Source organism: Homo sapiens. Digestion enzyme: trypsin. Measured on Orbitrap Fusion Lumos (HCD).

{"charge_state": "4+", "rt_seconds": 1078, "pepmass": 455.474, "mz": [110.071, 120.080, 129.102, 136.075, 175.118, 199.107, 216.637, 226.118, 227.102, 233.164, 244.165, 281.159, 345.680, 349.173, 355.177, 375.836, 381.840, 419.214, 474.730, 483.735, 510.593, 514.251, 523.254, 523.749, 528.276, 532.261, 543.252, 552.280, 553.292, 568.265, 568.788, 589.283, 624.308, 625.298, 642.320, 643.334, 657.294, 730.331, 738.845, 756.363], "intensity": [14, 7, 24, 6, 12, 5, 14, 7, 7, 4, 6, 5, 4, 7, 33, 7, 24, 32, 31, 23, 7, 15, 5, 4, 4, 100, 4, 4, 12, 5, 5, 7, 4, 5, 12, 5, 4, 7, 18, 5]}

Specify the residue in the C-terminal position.
Arginine, written R.

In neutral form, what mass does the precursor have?
The neutral mass is 1817.867 Da, from (m/z − 1.00728) × 4.

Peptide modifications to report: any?
Modifications to report: none.

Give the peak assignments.
120.08  immonium F
175.12  y(1)
199.11  int. PE-CO
216.64  y(3)++
227.10  int. PE
281.16  y(4)++
345.68  y(5)++
355.18  y(8)+++
419.21  y(6)++
474.73  y(7)-H2O++
483.74  y(7)++
523.25  y(8)-H2O++
523.75  y(8)-NH3++
528.28  b(6)
532.26  y(8)++
589.28  y(9)++
624.31  b(7)-H2O
625.30  b(7)-NH3
642.32  b(7)
730.33  y(13)-NH3++
738.85  y(13)++
756.36  b(8)

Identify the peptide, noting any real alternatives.
VDKGAGNNPEFEETRR (almost certain, 99%)

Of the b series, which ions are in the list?
b6, b7 and b8.

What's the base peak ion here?
The ion y(8)++ accounts for m/z 532.261: the last 8 residues (PEFEETRR), charge 2+.

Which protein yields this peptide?
LIM domain-containing protein 1 (LIMD1, Q9UGP4), residues 31 to 46.